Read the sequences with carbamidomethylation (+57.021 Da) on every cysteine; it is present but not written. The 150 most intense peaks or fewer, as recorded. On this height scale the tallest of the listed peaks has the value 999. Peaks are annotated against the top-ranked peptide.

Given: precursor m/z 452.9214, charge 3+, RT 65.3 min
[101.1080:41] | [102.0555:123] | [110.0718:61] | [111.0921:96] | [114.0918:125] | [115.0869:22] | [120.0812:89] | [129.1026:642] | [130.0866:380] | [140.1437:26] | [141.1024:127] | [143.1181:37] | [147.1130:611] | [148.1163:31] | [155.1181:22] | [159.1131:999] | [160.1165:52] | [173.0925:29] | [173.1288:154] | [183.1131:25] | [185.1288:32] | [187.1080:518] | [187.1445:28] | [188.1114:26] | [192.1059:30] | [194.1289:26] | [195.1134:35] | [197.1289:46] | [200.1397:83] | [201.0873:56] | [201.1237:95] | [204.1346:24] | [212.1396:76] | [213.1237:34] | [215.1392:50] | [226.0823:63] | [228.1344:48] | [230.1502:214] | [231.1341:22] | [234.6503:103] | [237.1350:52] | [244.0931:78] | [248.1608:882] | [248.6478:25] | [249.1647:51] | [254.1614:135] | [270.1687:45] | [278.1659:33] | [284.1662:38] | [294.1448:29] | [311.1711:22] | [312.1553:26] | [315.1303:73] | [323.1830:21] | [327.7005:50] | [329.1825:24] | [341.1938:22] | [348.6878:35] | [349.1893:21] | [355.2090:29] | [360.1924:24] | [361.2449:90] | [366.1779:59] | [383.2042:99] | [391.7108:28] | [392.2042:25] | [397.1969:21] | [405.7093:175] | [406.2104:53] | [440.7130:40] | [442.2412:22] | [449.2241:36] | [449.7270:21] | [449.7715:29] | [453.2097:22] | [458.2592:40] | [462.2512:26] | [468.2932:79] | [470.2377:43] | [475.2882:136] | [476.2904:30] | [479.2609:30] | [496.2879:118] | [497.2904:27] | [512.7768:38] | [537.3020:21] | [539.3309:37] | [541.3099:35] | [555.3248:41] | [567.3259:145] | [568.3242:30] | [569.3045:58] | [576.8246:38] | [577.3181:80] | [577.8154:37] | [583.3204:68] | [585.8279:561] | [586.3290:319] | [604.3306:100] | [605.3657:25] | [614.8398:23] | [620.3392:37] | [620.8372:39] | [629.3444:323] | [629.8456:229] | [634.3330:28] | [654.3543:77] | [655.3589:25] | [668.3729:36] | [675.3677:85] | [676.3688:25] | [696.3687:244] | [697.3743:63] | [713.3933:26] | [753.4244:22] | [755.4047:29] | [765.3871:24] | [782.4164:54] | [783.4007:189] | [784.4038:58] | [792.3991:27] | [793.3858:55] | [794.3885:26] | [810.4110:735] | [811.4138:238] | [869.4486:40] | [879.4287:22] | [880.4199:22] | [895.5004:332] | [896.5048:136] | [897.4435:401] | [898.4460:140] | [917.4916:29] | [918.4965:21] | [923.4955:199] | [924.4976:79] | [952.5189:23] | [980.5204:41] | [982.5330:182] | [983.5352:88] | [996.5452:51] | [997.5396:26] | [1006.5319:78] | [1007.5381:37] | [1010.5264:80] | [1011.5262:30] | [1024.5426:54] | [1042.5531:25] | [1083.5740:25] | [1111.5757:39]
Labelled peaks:
147.11 y1
248.16 y2
361.24 y3
475.29 y4
604.33 y5
675.37 y6
917.49 y8
537.30 y9(2+)
585.83 y10(2+)
629.34 y11(2+)
187.11 b2
569.30 b5
753.42 b7
129.10 y1-H2O
130.09 y1-NH3
230.15 y2-H2O
231.13 y2-NH3
458.26 y4-NH3
329.18 y6-H2O(2+)
576.82 y10-H2O(2+)
577.32 y10-NH3(2+)
620.34 y11-H2O(2+)
620.84 y11-NH3(2+)
159.11 a2
541.31 a5
173.09 internal-AE-CO
185.13 internal-IA
187.14 internal-IT-CO
197.13 internal-IT-H2O
200.14 internal-NI-CO
201.09 internal-AE
215.14 internal-IT
226.08 internal-EN-H2O
228.13 internal-NI
244.09 internal-EN
254.16 internal-PR
315.13 internal-AEN
323.18 internal-SPR-H2O
341.19 internal-SPR
383.20 internal-PRE
470.24 internal-SPRE
496.29 internal-PREI
567.33 internal-PREIA
696.37 internal-PREIAE
101.11 imm K
102.06 imm E
148.12 y1 isotope
160.12 a2 isotope
188.11 b2 isotope
249.16 y2 isotope
476.29 y4 isotope
497.29 internal-PREI isotope
568.32 internal-PREIA isotope
577.82 y10-NH3(2+) isotope
586.33 y10(2+) isotope
629.85 y11(2+) isotope
676.37 y6 isotope
697.37 internal-PREIAE isotope
918.50 y8 isotope
Proposed sequence: VSPREIAENITK, probability 0.99
PTMs: none; Chemical formula: C58H101N17O20; Cleavages seen: 11 of 11; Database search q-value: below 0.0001; From protein: Arginine--tRNA ligase, cytoplasmic (Rars1, Q9D0I9); Position in protein: 132-143; Taxon: Mus musculus; Measured neutral mass: 1355.742 Da

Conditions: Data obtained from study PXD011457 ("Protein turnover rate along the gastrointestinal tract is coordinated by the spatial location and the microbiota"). Species: Mus musculus. Conditions of this sample: fraction: SAX fraction pH 11. Proteins were subjected to digestion with trypsin. Peptides were fragmented with HCD.